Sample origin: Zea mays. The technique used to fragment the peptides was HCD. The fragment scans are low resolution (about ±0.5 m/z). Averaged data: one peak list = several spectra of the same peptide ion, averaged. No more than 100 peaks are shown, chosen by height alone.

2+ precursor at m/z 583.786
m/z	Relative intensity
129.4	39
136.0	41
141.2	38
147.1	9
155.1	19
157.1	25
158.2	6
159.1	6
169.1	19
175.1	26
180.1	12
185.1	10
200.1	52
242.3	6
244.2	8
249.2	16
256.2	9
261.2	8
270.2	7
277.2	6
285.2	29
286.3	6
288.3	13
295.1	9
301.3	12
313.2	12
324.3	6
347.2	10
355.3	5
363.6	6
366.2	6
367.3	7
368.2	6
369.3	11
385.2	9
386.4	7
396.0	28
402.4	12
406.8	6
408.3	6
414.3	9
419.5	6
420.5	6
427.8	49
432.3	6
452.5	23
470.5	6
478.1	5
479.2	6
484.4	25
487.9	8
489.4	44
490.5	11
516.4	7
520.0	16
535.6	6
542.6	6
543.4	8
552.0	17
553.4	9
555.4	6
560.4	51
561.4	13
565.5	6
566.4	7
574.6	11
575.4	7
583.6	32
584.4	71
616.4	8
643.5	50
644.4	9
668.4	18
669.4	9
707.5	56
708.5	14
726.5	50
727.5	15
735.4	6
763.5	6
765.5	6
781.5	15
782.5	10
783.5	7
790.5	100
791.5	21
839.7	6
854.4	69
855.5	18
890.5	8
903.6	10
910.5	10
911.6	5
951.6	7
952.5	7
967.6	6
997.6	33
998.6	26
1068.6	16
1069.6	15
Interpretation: AGAIM(+15.99)M(+15.99)ASNIR, 0.99
Mods: oxidation on M5 and oxidation on M6; Backbone bonds with an ion: 9 of 10; Order taken from the database: A1-G2
Peak identities:
157.1  y1-H2O
175.1  y1
200.1  b3
285.2  a4
288.3  y2
313.2  b4
402.4  y3
427.8  y7^2
432.3  a5
484.4  y8^2
489.4  y4
490.5  y4 M+1
520.0  y9^2
543.4  y5-NH3
560.4  y5
561.4  y5 M+1
707.5  y6
708.5  y6 M+1
765.5  b8
854.4  y7
855.5  y7 M+1
967.6  y8